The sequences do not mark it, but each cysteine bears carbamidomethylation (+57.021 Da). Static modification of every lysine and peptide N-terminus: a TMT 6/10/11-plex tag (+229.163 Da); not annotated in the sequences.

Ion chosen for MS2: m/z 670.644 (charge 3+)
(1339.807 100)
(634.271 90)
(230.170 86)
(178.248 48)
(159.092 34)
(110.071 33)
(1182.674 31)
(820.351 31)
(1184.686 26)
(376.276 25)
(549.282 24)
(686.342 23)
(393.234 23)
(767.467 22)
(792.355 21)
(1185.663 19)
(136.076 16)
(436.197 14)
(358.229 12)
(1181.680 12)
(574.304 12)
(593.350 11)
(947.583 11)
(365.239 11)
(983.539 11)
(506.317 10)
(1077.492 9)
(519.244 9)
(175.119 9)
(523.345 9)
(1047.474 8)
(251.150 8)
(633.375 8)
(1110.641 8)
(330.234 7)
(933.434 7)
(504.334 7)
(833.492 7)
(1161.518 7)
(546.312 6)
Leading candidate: ECDWLNNYHLTCR
Posterior probability: 0.99
Mods: only the fixed ones; Intensity explained: 49%; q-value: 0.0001; Protein's organism: Homo sapiens; Neutral mass: 2008.910 Da
Labelled peaks:
* 110.07 = H immonium
* 136.08 = Y immonium
* 159.09 = W immonium
* 175.12 = y1
* 230.17 = tag ion
* 436.20 = y3
* 519.24 = b2
* 549.28 = y4
* 634.27 = b3
* 686.34 = y5
* 792.36 = a4
* 820.35 = b4
* 933.43 = b5
* 1047.47 = b6
* 1077.49 = y8
* 1161.52 = b7

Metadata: In terms of species, the sample is from Homo sapiens. Protease for the digest: trypsin. Instrument | Q Exactive.